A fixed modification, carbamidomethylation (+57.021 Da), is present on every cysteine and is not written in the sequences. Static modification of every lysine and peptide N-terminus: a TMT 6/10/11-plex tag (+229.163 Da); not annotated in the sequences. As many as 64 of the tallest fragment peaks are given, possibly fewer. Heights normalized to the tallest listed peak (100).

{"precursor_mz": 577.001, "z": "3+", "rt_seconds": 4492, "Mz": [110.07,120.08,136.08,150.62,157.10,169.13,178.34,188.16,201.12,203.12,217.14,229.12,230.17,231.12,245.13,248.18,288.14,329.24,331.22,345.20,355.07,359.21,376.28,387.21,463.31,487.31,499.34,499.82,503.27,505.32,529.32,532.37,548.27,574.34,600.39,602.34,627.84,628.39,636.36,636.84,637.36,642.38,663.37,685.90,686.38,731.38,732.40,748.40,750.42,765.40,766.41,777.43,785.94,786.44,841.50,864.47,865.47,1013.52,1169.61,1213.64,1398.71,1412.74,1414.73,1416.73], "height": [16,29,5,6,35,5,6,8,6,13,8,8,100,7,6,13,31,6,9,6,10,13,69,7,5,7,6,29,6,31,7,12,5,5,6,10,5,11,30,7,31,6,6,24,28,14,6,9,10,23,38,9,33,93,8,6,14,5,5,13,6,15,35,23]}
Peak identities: no ion series assigned
Proposed peptide: unidentified
Observed mass: 1727.981 Da

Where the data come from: Source species: Homo sapiens. Recorded for this sample: material: lower extremity artery. enzyme=trypsin. Run on TripleTOF 5600, fragmented with HCD.